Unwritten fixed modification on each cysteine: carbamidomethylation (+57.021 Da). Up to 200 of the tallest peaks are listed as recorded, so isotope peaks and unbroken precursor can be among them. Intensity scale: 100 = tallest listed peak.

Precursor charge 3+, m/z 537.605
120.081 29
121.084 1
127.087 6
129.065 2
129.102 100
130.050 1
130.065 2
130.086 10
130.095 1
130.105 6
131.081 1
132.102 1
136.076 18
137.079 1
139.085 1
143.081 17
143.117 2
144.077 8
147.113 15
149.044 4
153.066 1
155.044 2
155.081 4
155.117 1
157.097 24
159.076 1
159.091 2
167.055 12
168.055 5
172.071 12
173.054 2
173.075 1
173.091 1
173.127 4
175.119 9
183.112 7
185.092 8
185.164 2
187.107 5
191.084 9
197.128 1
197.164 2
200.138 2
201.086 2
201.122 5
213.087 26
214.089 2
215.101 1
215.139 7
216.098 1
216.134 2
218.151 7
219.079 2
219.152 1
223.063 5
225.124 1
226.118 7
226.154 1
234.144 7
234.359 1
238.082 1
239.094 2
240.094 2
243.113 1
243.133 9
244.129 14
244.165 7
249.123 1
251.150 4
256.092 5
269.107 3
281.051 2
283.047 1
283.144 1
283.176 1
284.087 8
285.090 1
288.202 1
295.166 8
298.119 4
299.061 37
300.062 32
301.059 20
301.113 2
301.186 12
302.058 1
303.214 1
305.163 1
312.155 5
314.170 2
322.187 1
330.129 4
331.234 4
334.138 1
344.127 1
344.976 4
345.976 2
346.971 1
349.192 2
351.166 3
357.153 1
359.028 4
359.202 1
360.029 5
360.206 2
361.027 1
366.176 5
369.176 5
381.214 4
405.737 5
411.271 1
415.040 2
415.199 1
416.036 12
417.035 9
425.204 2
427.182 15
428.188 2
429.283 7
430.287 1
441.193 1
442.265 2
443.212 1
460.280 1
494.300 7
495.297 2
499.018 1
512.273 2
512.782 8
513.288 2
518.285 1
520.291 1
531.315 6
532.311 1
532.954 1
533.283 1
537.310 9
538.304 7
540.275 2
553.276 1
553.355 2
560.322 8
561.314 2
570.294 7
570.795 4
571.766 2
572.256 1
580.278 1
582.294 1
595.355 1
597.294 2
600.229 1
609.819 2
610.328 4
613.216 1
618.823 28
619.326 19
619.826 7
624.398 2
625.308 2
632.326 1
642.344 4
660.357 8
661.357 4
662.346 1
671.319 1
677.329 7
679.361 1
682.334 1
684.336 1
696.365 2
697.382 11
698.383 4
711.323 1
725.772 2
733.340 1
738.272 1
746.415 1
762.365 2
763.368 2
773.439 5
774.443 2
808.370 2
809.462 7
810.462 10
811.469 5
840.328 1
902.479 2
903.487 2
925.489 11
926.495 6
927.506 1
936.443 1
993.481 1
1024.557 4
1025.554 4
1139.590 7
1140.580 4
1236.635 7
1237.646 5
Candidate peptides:
#1 (+43.01)-ISMPDVDLHMKGPK (confidence 0.99)
Chemical formula: C69H115N19O21S2 | Matched intensity: 40% | Protein match: Neuroblast differentiation-associated protein AHNAK (AHNAK, Q09666) | Organism: Homo sapiens | Observed mass: 1609.793 Da | Order not fixed by the main ion series: none
Marked peaks: 129.10 a1+, 618.82 y11++, 157.10 b1+, 619.33 y11++ isotope, 427.18 PDVD internal, 147.11 y1+, 244.13 b2+, 301.19 y3+, 697.38 y6+, 925.49 y8+, 810.46 y7+, 130.09 y1-NH3+, 512.78 y9++, 560.32 y5+, 1236.64 y11+, 1139.59 y10+, 619.83 y11++ 2nd isotope, 429.28 y4+, 244.17 y2+, 226.12 b2-H2O+, 570.29 y10++, 677.33 PDVDLH internal, 926.50 y8+ isotope, 312.16 PDV internal, 811.47 y7+ isotope, 405.74 y7++, 366.18 DLH internal, 1237.65 y11+ isotope, 1024.56 y9+, 330.13 DVD internal, 698.38 y6+ isotope, 570.80 y10++ isotope, 1025.55 y9+ isotope, 609.82 y11-H2O++, 428.19 PDVD internal isotope, 216.13 a2+, 349.19 y6++, 513.29 y9++ isotope, 927.51 y8+ 2nd isotope, 443.21 DVDL internal, 226.15 y2-H2O+, 357.15 b3-H2O+, 430.29 y4+ isotope, 344.13 MPD internal, 283.18 y3-H2O+, 411.27 y4-H2O+

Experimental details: The sample was prepared from Homo sapiens. Sample details: material: lung tissue; clinical group: adjacent non-tumor lung; method: label-free LC-MS/MS, Q Exactive, basic reversed-phase fractionation; fraction: bRPLC fraction 12. The sample was digested using trypsin. Fragmentation | HCD.